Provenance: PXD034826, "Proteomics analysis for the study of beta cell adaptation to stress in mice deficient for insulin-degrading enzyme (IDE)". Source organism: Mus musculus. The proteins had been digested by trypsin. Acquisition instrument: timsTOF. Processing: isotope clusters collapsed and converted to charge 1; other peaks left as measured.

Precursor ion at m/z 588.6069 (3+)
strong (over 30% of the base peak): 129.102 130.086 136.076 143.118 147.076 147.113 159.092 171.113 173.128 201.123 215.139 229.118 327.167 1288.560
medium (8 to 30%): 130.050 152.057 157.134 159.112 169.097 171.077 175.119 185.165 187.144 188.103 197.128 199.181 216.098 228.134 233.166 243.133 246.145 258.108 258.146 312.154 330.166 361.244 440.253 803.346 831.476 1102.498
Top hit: NTFLGEAEVHMDSWK
Estimated probability: 0.90
Alternatives: none in contention
Elemental formula: C78H114N20O25S; Mass error: +0.2 ppm; Intensity explained: 26%; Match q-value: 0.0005; Protein's organism: Mus musculus; Neutral mass: 1762.799 Da; Stretches of unproven order: N1-T2, F3-L4, G5-E6, A7-V9, H10-W14
Matched peaks:
| m/z | ion |
|---|---|
| 147.113 | y1 |
| 803.346 | y6 |
| 1102.498 | y9 |
| 1288.560 | y11 |
| 216.098 | b2 |
| 129.102 | y1-H2O |
| 130.086 | y1-NH3 |
| 188.103 | a2 |
| 159.092 | immonium W |